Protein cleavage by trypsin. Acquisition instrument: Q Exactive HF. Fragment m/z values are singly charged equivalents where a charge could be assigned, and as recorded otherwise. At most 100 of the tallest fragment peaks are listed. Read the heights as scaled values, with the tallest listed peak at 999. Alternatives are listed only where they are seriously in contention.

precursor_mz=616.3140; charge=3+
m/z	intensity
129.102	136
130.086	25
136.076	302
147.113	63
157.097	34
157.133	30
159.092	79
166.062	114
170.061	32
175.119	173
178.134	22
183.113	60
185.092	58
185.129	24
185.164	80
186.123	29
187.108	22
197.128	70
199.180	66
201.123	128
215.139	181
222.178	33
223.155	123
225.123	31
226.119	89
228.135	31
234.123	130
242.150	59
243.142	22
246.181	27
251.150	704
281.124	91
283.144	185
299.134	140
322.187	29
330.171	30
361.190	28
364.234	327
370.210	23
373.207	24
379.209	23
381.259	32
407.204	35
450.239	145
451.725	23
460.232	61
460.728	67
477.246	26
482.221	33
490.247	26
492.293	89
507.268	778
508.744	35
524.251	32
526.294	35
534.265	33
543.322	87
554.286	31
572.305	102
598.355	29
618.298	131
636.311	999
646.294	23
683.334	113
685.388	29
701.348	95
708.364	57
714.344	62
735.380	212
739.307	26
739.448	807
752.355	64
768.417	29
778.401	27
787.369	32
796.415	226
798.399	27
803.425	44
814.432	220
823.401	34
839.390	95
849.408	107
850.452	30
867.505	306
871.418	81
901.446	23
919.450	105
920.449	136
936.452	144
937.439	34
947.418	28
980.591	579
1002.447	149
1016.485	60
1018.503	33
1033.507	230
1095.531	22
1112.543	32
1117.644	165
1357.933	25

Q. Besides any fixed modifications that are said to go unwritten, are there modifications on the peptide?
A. The answer is no.

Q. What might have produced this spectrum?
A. {"EINKSELPSNVEGGAFR": "very high, 99%"}

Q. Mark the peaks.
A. y1 175.119; y2 322.187; y5 507.268; y6 636.311; y7 735.380; y9 936.452; y10 1033.507; b4 2+ 243.142; b5 572.305; b6 701.348; b7 814.432; y5-NH3 490.247; y6-H2O 618.298; y10-NH3 1016.485; y10-NH3 2+ 508.744; b2-H2O 225.123; b6-H2O 683.334; b7-H2O 796.415; b10-NH3 1095.531; a2 215.139; internal-PSN-H2O 281.124; internal-PSN 299.134

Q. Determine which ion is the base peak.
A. mz=636.311; ion=y6; description=the last 6 residues (EGGAFR), charge 1+

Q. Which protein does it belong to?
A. 60S ribosomal protein L13 (SMACR_12601, A0A8S8ZXY5), residues 167 to 183.